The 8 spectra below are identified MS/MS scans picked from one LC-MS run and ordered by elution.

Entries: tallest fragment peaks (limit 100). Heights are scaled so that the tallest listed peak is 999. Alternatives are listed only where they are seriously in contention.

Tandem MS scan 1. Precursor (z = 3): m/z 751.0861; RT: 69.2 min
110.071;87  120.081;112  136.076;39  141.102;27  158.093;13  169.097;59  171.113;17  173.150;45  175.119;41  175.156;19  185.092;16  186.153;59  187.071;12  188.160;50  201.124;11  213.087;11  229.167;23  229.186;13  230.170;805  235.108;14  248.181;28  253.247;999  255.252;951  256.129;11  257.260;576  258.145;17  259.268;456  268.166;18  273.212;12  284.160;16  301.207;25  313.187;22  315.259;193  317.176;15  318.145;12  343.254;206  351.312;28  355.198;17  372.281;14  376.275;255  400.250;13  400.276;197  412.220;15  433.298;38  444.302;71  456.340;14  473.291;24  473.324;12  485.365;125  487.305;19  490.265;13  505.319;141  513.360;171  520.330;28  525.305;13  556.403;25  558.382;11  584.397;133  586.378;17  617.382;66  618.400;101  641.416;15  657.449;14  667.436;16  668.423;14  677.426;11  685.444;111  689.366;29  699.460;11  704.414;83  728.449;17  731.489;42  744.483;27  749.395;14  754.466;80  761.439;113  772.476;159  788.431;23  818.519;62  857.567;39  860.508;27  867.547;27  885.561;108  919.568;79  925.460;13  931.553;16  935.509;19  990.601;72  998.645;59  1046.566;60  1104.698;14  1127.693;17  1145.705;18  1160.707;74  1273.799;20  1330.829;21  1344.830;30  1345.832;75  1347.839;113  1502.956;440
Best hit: [TMT6plex]-LTPYGVADFSPAVSPSGK[TMT6plex] (firm)
Calculated mass: 2250.2302 Da | Species: Pisum sativum | Observed mass: 2250.236 Da
Peak identities: 120.081 imm(F); 136.076 imm(Y); 230.170 tag ion; 315.259 a1+; 343.254 b1+; 376.275 y1+; 433.298 y2+; 444.302 b2+; 513.360 a3+; 520.330 y3+; 617.382 y4+; 704.414 b4+; 761.439 b5+; 860.508 b6+; 931.553 b7+; 1046.566 b8+
Likely co-fragmented peptide: [TMT6plex]-LGLATSLIEK[TMT6plex]/2 at m/z 751.98, with 400.276 b2+; 505.319 y2+; 584.397 b4+; 618.400 y3+; 685.444 b5+; 731.489 y4+; 772.476 b6+; 818.519 y5+; 885.561 b7+; 919.568 y6+; 990.601 y7+; 998.645 b8+; 1127.693 b9+; 1160.707 y9+

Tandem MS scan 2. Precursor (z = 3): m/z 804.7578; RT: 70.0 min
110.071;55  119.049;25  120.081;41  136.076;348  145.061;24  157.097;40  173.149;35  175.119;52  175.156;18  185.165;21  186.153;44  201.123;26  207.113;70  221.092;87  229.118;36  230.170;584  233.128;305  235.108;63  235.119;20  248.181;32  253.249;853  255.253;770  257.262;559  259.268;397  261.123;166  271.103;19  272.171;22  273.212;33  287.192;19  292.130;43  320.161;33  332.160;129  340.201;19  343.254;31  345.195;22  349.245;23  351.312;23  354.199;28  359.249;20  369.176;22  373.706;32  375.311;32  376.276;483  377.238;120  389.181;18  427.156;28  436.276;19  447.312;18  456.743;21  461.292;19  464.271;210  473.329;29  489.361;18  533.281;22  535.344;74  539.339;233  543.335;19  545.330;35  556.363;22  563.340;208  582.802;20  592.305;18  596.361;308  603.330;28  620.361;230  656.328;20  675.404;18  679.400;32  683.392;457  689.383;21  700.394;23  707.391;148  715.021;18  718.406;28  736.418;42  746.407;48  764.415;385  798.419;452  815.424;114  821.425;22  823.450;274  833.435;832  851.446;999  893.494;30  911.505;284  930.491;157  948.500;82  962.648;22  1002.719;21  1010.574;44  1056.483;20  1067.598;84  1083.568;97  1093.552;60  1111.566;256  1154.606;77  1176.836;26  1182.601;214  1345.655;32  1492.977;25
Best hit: [TMT6plex]-FSVGSGSPYAYGVLDSGYK[TMT6plex] (firm)
Calculated mass: 2411.2415 Da | Species: Pisum sativum | Observed mass: 2411.252 Da
Peak identities: 120.081 imm(F); 136.076 imm(Y); 145.061 internal-GS; 157.097 internal-VG; 201.123 internal-LD-CO; 207.113 internal-YA-CO; 221.092 internal-YG; 229.118 internal-LD; 230.170 tag ion; 233.128 internal-PY-CO; 235.108 internal-YA; 261.123 internal-PY; 292.130 internal-AYG; 320.161 internal-YGV; 332.160 internal-PYA; 349.245 a1+; 359.249 y1-NH3+; 376.276 y1+; 377.238 b1+; 436.276 a2+; 464.271 b2+; 535.344 a3+; 539.339 y2+; 545.330 b3-H2O+; 563.340 b3+; 596.361 y3+; 620.361 b4+; 679.400 a5+; 683.392 y4+; 689.383 b5-H2O+; 707.391 b5+; 736.418 a6+; 746.407 b6-H2O+; 764.415 b6+; 798.419 y5+; 823.450 a7+; 833.435 b7-H2O+; 851.446 b7+; 893.494 y6-H2O+; 911.505 y6+; 930.491 b8-H2O+; 948.500 b8+; 1010.574 y7+; 1067.598 y8+; 1083.568 a9+; 1093.552 b9-H2O+; 1111.566 b9+; 1154.606 a10+; 1182.601 b10+; 1345.655 b11+

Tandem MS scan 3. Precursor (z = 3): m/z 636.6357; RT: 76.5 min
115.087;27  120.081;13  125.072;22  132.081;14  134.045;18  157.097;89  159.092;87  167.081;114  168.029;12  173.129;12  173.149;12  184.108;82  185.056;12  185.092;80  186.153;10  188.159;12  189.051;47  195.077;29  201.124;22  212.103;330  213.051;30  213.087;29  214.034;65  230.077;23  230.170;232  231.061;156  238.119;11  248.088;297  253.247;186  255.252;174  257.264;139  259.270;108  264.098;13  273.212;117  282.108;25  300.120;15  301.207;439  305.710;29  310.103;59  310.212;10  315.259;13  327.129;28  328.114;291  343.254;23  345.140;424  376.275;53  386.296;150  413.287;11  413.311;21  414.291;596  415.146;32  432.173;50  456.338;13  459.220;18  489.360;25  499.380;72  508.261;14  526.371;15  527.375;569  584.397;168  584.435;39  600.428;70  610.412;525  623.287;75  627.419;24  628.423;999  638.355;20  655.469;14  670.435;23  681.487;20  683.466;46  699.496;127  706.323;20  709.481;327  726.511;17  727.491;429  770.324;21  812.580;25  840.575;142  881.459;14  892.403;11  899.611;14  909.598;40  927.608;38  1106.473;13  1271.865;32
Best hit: [+229.1629]-YDDM[+15.9949]WAGWC[+45.9877]IK[+229.1629] (good)
Observed mass: 1906.885 Da
Peak identities: 159.092 imm(W); 230.170 tag ion; 376.275 y1+; 489.360 y2+; 508.261 b2+; 623.287 b3+; 638.355 y3+; 706.323 b4-CH4SO+; 770.324 b4+; 881.459 y5+; 892.403 b5-CH4SO+

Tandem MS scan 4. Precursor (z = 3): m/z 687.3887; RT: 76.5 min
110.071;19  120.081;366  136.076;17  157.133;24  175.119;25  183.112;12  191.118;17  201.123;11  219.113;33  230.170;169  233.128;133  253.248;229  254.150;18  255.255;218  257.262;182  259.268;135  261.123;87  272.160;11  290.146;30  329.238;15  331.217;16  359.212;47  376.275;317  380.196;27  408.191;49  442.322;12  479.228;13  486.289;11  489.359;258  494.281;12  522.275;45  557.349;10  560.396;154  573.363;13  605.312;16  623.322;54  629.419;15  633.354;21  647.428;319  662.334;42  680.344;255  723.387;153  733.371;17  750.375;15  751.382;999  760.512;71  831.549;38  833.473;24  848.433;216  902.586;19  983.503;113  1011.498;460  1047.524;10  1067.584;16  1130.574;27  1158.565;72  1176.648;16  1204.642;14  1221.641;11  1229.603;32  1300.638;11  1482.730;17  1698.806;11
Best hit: [TMT6plex]-EYTGAPYFAAISALK[TMT6plex] (firm)
Calculated mass: 2059.1396 Da | Species: Pisum sativum | Observed mass: 2059.144 Da
Peak identities: 120.081 imm(F); 136.076 imm(Y); 183.112 internal-IS-H2O; 191.118 internal-FA-CO; 201.123 internal-IS; 219.113 internal-FA; 230.170 tag ion; 233.128 internal-PY-CO; 254.150 internal-AIS-H2O; 261.123 internal-PY; 272.160 internal-AIS; 331.217 a1+; 359.212 b1+; 376.275 y1+; 408.191 internal-PYF; 479.228 internal-APYF; 489.359 y2+; 494.281 a2+; 522.275 b2+; 560.396 y3+; 605.312 b3-H2O+; 623.322 b3+; 629.419 y4-H2O+; 647.428 y4+; 662.334 b4-H2O+; 680.344 b4+; 723.387 a5+; 733.371 b5-H2O+; 751.382 b5+; 760.512 y5+; 831.549 y6+; 848.433 b6+; 902.586 y7+; 983.503 a7+; 1011.498 b7+; 1130.574 a8+; 1158.565 b8+; 1229.603 b9+; 1300.638 b10+

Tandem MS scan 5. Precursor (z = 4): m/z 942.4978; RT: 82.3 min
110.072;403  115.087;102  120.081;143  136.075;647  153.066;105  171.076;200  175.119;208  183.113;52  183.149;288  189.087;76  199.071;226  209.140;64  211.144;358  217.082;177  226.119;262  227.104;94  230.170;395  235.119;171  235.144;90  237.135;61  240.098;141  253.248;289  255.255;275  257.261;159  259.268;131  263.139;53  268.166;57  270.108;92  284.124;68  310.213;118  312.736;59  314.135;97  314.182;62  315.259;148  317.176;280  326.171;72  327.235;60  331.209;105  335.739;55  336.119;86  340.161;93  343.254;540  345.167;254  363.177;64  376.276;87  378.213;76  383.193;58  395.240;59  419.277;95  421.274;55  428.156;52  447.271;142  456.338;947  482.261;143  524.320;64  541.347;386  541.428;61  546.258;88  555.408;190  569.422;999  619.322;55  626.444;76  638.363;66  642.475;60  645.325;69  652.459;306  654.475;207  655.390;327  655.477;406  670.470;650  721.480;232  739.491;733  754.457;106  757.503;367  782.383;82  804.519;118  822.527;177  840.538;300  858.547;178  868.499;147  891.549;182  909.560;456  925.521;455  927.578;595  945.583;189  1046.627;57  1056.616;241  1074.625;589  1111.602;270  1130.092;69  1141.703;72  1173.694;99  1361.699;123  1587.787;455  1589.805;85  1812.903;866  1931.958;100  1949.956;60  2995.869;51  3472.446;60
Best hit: [TMT6plex]-ILLTSTSEVYGDPLVHPQPESYWGNVNPIGVR (firm)
Calculated mass: 3765.9569 Da | Species: Pisum sativum | Observed mass: 3765.962 Da
Peak identities: 110.072 imm(H); 136.075 imm(Y); 171.076 internal-TS-H2O; 175.119 y1+; 183.149 internal-PL-CO; 189.087 internal-TS; 199.071 internal-SE-H2O; 209.140 internal-VH-CO; 211.144 internal-PL; 217.082 internal-SE; 226.119 internal-PQ; 227.104 internal-PE; 230.170 tag ion; 235.119 internal-HP; 235.144 internal-VY-CO; 237.135 internal-VH; 263.139 internal-VY; 268.166 internal-PIG; 270.108 internal-GDP; 310.213 internal-PLV; 314.135 internal-PES; 314.182 y3-NH3+; 315.259 a1+; 326.171 internal-DPL; 331.209 y3+; 336.119 internal-YGD; 343.254 b1+; 363.177 internal-HPQ; 383.193 internal-GDPL; 447.271 internal-PLVH; 456.338 b2+; 524.320 y5-NH3+; 541.347 y5+; 541.428 a3+; 569.422 b3+; 638.363 y6-NH3+; 642.475 a4+; 652.459 b4-H2O+; 655.390 y6+; 670.470 b4+; 739.491 b5-H2O+; 754.457 y7+; 757.503 b5+; 840.538 b6-H2O+; 858.547 b6+; 868.499 y8+; 925.521 y9+; 927.578 b7-H2O+; 945.583 b7+; 1046.627 a8+; 1056.616 b8-H2O+; 1074.625 b8+; 1111.602 y10+; 1130.092 y20++; 1173.694 b9+; 1361.699 y12+; 1587.787 y14+; 1812.903 y16+; 1931.958 y17-H2O+; 1949.956 y17+

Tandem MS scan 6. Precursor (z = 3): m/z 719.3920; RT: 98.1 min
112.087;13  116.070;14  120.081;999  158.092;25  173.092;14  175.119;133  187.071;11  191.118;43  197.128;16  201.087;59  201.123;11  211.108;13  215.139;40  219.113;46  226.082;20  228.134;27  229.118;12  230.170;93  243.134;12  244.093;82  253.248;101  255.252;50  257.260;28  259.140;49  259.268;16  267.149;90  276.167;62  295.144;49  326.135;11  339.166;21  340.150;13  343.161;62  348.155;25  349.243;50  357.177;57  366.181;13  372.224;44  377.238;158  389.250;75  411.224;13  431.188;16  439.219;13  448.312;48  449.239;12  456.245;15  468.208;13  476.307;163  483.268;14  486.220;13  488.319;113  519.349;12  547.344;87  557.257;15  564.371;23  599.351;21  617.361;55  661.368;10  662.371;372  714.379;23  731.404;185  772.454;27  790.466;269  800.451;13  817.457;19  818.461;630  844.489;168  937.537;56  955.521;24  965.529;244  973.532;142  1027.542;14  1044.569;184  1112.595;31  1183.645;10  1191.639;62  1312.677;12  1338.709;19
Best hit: [TMT6plex]-FVADGVFFAELNEVLTR (firm)
Calculated mass: 2155.1516 Da | Observed mass: 2155.154 Da
Peak identities: 112.087 imm(R-NH3); 120.081 imm(F); 158.092 y1-NH3+; 173.092 internal-AE-CO; 175.119 y1+; 187.071 internal-AD; 191.118 internal-FA-CO; 197.128 internal-LT-H2O; 201.087 internal-AE; 201.123 internal-EV-CO; 211.108 internal-EV-H2O; 215.139 internal-LT; 219.113 internal-FA; 226.082 internal-NE-H2O; 228.134 internal-LN; 229.118 internal-EV; 230.170 tag ion; 243.134 internal-EL; 244.093 internal-NE; 259.140 y2-NH3+; 267.149 internal-FF-CO; 276.167 y2+; 295.144 internal-FF; 339.166 internal-ELN-H2O; 343.161 internal-NEV; 348.155 internal-FAE; 349.243 a1+; 357.177 internal-ELN; 366.181 internal-FFA; 372.224 y3-NH3+; 377.238 b1+; 389.250 y3+; 448.312 a2+; 456.245 internal-LNEV; 476.307 b2+; 486.220 internal-ELNE; 488.319 y4+; 519.349 a3+; 547.344 b3+; 599.351 y5-H2O+; 617.361 y5+; 662.371 b4+; 714.379 y6-NH3+; 731.404 y6+; 790.466 a6+; 800.451 b6-H2O+; 818.461 b6+; 844.489 y7+; 937.537 a7+; 955.521 y8-H2O+; 965.529 b7+; 973.532 y8+; 1027.542 y9-NH3+; 1044.569 y9+; 1112.595 b8+; 1183.645 b9+; 1191.639 y10+; 1312.677 b10+; 1338.709 y11+

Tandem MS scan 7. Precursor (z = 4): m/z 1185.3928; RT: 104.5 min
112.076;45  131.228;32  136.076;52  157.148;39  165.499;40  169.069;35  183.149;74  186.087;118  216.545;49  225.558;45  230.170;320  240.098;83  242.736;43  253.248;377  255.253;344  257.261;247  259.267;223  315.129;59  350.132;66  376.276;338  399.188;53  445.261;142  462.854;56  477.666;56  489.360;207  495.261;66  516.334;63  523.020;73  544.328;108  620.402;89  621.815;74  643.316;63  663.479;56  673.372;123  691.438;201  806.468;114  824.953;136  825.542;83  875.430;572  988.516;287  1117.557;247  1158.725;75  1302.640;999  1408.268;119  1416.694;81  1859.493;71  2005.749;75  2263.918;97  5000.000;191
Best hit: [TMT6plex]-SQVESDLEQGIAGAVPIPSDDAGK[TMT6plex]NEVISAIVANVDAMIK[TMT6plex] (good)
Calculated mass: 4737.5355 Da | Species: Pisum sativum | Observed mass: 4737.542 Da
Peak identities: 186.087 internal-QG; 230.170 tag ion; 315.129 internal-EQG; 376.276 y1+; 445.261 b2+; 489.360 y2+; 516.334 a3+; 544.328 b3+; 620.402 y3+; 673.372 b4+; 691.438 y4+; 806.468 y5+; 875.430 b6+; 988.516 b7+; 1117.557 b8+; 1302.640 b10+; 1408.268 y23++

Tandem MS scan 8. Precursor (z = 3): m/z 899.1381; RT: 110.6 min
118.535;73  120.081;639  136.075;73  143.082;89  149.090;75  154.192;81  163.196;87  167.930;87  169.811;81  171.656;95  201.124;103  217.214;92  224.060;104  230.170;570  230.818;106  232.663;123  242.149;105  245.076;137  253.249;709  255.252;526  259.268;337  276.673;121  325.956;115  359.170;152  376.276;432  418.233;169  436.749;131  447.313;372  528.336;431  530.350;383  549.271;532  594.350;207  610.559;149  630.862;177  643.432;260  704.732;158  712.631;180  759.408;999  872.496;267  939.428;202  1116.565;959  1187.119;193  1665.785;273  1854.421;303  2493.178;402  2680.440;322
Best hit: [TMT6plex]-MGMPLLEDVVQSMEQAIM[Oxidation]AK[TMT6plex] (good)
Calculated mass: 2694.3870 Da | Species: Pisum sativum | Observed mass: 2694.392 Da
Peak identities: 230.170 tag ion; 376.276 y1+; 418.233 b2+; 447.313 y2+; 530.350 y3-CH4SO+; 549.271 b3+; 594.350 y3+; 643.432 y4-CH4SO+; 759.408 b5+; 872.496 b6+; 1116.565 b8+

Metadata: Species: Lathyrus oleraceus subsp. oleraceus. The sample: material: seed protein isolate. Cleavage enzyme: trypsin. Source instrument: Q Exactive.